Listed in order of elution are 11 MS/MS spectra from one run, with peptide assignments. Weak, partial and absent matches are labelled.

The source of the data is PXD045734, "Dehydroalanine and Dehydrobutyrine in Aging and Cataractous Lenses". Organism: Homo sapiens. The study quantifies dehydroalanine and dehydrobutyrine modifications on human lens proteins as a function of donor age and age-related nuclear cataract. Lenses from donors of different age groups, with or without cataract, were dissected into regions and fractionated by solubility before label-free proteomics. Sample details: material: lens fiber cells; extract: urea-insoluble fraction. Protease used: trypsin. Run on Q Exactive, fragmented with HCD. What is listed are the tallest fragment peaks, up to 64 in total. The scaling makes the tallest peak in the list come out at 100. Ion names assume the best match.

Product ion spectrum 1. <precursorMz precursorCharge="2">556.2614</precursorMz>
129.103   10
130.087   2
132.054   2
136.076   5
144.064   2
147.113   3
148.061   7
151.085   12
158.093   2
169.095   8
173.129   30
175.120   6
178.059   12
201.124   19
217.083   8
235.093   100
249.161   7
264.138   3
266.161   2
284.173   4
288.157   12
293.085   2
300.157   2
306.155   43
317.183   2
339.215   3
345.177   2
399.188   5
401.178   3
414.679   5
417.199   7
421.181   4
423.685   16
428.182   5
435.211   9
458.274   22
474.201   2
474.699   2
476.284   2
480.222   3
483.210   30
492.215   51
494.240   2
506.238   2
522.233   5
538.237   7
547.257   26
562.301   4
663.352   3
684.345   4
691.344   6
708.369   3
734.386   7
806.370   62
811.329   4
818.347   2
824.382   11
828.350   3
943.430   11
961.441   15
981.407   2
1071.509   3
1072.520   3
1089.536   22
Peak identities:
129.103 y1-H2O
130.087 y1-NH3
136.076 immonium Y
147.113 y1
249.161 a2
266.161 y2-H2O
284.173 y2
414.679 b6 2+
421.181 y3
474.201 b7-H2O 2+
474.699 b7-NH3 2+
483.210 b7 2+
547.257 p-H2O 2+
562.301 b4
663.352 a5
691.344 b5
811.329 b6-NH3
818.347 y6-NH3
828.350 b6
981.407 y7-NH3
Sequence: LYEREDHK plus a sodium ion in place of a proton (+21.982 Da), site not determined
Conf.: 0.45
Other possibilities: none of these, probability 0.55

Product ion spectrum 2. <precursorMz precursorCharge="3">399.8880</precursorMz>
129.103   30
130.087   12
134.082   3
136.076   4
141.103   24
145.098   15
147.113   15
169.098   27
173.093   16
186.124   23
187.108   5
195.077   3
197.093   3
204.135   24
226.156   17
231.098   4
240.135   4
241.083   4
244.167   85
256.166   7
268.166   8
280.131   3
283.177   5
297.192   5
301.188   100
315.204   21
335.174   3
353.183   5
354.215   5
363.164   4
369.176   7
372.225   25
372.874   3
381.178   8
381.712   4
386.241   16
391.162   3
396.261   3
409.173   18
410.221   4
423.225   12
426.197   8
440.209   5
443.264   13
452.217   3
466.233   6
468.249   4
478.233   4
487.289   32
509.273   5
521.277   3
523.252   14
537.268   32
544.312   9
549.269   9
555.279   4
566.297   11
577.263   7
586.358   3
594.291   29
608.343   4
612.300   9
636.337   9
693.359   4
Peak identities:
129.103 y1-H2O
130.087 y1-NH3
147.113 y1
226.156 y2-H2O
240.135 internal-AAP
244.167 y2
268.166 internal-PAV
297.192 y3-H2O
315.204 y3
386.241 y4
396.261 internal-KPAV
426.197 b3-H2O
487.289 y5
523.252 b4-H2O
586.358 y6
594.291 b5-H2O
612.300 b5
693.359 b6-H2O
Sequence: [+57.0215]-EEKPAVTAAPK
Conf.: 0.50
Other possibilities: EEK[+57.0215]PAVTAAPK, probability 0.15; none of these, probability 0.35

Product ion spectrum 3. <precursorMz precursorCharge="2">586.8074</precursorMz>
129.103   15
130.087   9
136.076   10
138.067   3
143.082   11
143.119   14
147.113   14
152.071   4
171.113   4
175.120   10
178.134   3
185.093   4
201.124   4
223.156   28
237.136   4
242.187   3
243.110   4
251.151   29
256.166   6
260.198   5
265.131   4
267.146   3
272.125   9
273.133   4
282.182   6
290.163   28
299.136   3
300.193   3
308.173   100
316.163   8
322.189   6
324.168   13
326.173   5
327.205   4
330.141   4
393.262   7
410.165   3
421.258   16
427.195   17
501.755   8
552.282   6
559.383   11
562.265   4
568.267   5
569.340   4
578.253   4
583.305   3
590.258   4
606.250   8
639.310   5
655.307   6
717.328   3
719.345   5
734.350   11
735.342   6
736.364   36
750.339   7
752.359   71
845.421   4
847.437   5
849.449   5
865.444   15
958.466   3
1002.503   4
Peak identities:
129.103 y1-H2O
130.087 y1-NH3
136.076 immonium Y
143.119 a2
147.113 y1
171.113 b2
223.156 internal-HL-CO
237.136 internal-VH
243.110 internal-GGQ
251.151 internal-HL
290.163 b3-H2O
308.173 b3
330.141 internal-SGGQ
393.262 a4
421.258 b4
501.755 y9 2+
552.282 y5
606.250 internal-P[+15.9949]SGGQY
639.310 y6
734.350 y7-H2O
752.359 y7
847.437 y8-H2O
865.444 y8
1002.503 y9
Sequence: AVHLP[+15.9949]SGGQYK
Conf.: 0.50
Other possibilities: none of these, probability 0.50

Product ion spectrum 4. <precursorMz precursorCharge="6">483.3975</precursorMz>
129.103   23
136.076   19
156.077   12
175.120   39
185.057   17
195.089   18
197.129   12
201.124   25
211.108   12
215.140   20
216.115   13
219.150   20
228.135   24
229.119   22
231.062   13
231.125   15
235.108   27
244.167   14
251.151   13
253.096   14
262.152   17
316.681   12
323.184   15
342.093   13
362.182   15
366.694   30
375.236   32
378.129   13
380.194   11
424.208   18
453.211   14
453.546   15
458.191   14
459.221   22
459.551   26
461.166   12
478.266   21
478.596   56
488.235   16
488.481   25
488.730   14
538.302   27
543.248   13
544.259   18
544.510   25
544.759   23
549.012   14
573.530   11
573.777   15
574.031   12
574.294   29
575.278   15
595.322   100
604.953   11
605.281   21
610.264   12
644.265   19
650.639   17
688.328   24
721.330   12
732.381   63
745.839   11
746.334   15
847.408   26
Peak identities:
136.076 immonium Y
175.120 y1
211.108 b2-NH3
228.135 b2
262.152 y2
323.184 internal-HGK
362.182 internal-EIH-H2O
366.694 y6 2+
375.236 y3
378.129 internal-DDF
380.194 internal-EIH
424.208 y7 2+
458.191 b4
459.221 y11 3+
538.302 y4
543.248 y13 3+
595.322 y5
604.953 y15 3+
650.639 y16 3+
688.328 y11 2+
732.381 y6
745.839 y12 2+
746.334 y12 2+ iso1
847.408 y7
Sequence: VQDDFVEIHGKHN[+0.9840]ERQDDHGYISR
Conf.: 0.85
Other possibilities: VQDDFVEIHGKHNERQ[+0.9840]DDHGYISR, probability 0.15
Elemental formula: C123H183N39O43 | Mass error: +2.8 ppm | From protein: Alpha-crystallin A chain (CRYAA, P02489) | Species: Homo sapiens

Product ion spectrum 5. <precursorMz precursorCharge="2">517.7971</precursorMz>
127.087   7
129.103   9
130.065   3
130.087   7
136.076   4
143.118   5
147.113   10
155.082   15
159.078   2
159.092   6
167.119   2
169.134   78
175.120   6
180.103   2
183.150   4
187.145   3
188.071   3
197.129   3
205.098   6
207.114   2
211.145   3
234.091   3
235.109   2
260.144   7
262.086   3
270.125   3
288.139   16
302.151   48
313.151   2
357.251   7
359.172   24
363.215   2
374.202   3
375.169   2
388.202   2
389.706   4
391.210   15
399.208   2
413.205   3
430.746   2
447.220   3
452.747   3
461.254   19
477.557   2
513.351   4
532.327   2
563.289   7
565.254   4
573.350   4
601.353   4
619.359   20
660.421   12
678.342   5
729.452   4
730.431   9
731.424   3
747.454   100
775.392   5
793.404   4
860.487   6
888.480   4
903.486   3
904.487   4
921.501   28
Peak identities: nothing assigned
Sequence: no peptide assigned

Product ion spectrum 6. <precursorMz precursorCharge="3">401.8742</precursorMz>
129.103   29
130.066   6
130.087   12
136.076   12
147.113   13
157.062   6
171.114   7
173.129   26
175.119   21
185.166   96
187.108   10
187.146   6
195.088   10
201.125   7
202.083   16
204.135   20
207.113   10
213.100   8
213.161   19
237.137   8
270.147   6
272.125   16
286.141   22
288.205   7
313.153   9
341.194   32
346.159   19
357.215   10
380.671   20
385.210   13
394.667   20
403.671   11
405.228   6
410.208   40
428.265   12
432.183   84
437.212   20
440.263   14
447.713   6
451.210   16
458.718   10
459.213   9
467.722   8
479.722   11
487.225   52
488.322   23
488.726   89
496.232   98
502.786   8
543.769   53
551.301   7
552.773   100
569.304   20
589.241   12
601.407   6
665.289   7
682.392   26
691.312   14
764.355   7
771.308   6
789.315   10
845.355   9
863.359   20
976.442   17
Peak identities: nothing assigned
Sequence: no reliable match

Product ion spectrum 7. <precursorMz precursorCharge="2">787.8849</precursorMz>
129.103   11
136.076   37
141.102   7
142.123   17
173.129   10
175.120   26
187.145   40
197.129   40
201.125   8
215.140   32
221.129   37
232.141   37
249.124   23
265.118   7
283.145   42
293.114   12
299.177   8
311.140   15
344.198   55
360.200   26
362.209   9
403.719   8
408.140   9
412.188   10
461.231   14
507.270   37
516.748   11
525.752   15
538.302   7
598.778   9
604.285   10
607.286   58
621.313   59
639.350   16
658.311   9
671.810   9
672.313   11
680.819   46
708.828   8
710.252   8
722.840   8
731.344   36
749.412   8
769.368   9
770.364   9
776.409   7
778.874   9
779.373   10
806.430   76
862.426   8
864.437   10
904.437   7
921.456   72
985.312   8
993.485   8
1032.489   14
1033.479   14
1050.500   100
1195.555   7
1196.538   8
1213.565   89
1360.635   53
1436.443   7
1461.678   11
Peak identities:
136.076 immonium Y
175.120 y1
187.145 a2
197.129 b2-H2O
215.140 b2
221.129 internal-TF-CO
232.141 y2
249.124 internal-TF
265.118 internal-YE-CO
283.145 internal-FY-CO
293.114 internal-YE
311.140 internal-FY
344.198 b3-H2O
360.200 y3
362.209 b3
403.719 y6 2+
408.140 internal-YED
412.188 internal-TFY
461.231 y7 2+
507.270 y4
516.748 y8-H2O 2+
525.752 y8 2+
598.778 y9-NH3 2+
604.285 y5-NH3
607.286 y9 2+
621.313 y5
671.810 y10-H2O 2+
672.313 b10 2+
680.819 y10 2+
731.344 y11 2+
778.874 p-H2O 2+
779.373 p-NH3 2+
806.430 y6
904.437 y7-NH3
921.456 y7
1032.489 y8-H2O
1033.479 y8-NH3
1050.500 y8
1195.555 y9-H2O
1196.538 y9-NH3
1213.565 y9
1360.635 y10
1461.678 y11
Sequence: ITFYEDK[+57.0215]NFQGR
Conf.: 0.75
Other possibilities: none of these, probability 0.25

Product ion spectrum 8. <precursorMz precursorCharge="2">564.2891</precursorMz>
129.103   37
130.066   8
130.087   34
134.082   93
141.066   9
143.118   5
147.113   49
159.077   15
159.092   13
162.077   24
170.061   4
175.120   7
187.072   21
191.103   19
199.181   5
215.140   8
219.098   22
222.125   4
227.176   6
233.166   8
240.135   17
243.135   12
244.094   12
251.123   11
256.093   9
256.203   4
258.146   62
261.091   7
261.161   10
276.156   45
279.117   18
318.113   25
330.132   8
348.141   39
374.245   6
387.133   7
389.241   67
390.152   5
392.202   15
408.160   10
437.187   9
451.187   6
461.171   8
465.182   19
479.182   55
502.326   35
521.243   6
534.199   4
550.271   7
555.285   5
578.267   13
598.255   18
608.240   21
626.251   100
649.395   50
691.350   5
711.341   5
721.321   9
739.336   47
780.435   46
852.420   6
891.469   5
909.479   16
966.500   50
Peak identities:
129.103 y1-H2O
130.087 y1-NH3
147.113 y1
258.146 y2-H2O
276.156 y2
389.241 y3
502.326 y4
555.285 p-H2O 2+
608.240 b5-H2O
626.251 b5
711.341 a6
721.321 b6-H2O
739.336 b6
852.420 b7
Sequence: MELITILEK and a calcium ion in place of two protons (+37.947 Da), position not fixed by the fragments
Conf.: 0.90
From protein: Importin subunit beta-1 (KPNB1, Q14974) | Species: Homo sapiens

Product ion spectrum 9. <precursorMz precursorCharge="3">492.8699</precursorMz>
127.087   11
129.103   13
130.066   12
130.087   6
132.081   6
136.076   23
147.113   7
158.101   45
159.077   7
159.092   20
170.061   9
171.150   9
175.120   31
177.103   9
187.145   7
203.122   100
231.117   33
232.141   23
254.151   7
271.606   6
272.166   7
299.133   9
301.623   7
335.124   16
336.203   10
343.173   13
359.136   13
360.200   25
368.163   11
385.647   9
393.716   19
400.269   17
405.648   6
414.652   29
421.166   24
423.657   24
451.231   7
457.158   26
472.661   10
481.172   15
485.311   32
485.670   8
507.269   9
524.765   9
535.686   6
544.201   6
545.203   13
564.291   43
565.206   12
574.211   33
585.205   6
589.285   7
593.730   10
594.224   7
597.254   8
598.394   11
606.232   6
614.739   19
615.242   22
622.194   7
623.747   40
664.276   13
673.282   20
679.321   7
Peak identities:
159.092 immonium W
175.120 y1
203.122 a2
231.117 b2
232.141 y2
343.173 y3-NH3
360.200 y3
414.652 y7-H2O 2+
423.657 y7 2+
472.661 y8-NH3 2+
481.172 y8 2+
507.269 y4
564.291 y5
565.206 y9-H2O 2+
574.211 y9 2+
614.739 y10-H2O 2+
615.242 y10-H2O 2+ iso1
623.747 y10 2+
664.276 y11-H2O 2+
673.282 y11 2+
679.321 y6
Sequence: MVVWDEDGFQGR and a calcium ion in place of two protons (+37.947 Da), position not fixed by the fragments
Conf.: 0.90
From protein: Beta-crystallin A4 (CRYBA4, P53673) | Species: Homo sapiens

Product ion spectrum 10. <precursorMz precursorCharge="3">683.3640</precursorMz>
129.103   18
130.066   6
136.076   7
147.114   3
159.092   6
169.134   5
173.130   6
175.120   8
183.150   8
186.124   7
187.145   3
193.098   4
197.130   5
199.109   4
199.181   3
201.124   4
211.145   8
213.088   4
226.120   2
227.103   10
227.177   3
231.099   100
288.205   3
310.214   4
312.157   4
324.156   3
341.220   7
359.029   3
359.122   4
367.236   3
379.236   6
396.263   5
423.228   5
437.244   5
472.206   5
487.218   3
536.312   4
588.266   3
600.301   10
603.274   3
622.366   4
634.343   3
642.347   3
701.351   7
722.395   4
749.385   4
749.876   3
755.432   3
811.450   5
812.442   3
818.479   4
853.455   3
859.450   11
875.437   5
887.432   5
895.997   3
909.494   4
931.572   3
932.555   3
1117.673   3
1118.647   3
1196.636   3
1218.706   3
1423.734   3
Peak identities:
159.092 immonium W
186.124 b2
213.088 y2-H2O
231.099 y2
310.214 internal-PVL
324.156 internal-PEP
359.122 internal-DGGE
379.236 b4-NH3
396.263 b4
423.228 internal-PEPV
437.244 internal-PLPE
536.312 internal-PEPVL
622.366 b6
722.395 b13-H2O 2+
818.479 b8
909.494 b17 2+
931.572 b9
1218.706 b11
Sequence: GKPLPEPVLWTKDGGELPD
Conf.: 0.85
Other possibilities: none of these, probability 0.15
Elemental formula: C94H146N22O29 | Mass error: +3.7 ppm | From protein: Cell adhesion molecule 2 (CADM2, Q8N3J6) | Species: Homo sapiens | Termini: one end was not made by the enzyme

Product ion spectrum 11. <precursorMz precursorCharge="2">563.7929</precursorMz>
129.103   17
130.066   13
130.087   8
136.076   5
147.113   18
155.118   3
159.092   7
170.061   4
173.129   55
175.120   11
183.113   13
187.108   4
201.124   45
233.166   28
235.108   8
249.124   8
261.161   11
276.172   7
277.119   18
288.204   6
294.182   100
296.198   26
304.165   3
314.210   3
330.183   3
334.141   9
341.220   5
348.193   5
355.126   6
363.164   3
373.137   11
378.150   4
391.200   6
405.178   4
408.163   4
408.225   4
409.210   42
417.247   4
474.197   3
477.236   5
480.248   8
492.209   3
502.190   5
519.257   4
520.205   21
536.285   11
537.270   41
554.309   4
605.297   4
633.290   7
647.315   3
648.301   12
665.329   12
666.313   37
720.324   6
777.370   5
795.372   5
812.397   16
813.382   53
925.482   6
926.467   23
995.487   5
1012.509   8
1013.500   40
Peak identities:
129.103 y1-H2O
130.087 y1-NH3
147.113 y1
173.129 a2
183.113 b2-H2O
201.124 b2
233.166 internal-LF-CO
249.124 internal-FE-CO
261.161 internal-LF
276.172 y2-H2O
277.119 internal-FE
294.182 y2
296.198 b3-H2O
314.210 b3
330.183 internal-SLF-H2O
334.141 internal-FEG
348.193 internal-SLF
373.137 internal-EGAN[+0.9840]
391.200 y3-H2O
405.178 internal-FEGA
409.210 y3
477.236 internal-SLFE
480.248 y4
537.270 y5
648.301 y6-H2O
666.313 y6
795.372 y7-H2O
813.382 y7
926.467 y8
995.487 y9-H2O
1013.500 y9
Sequence: ISLFEGAN[+0.9840]FK
Conf.: 0.95
Elemental formula: C53H79N11O16 | Mass error: +0.6 ppm | From protein: Beta-crystallin B1 (CRYBB1, P53674) | Species: Homo sapiens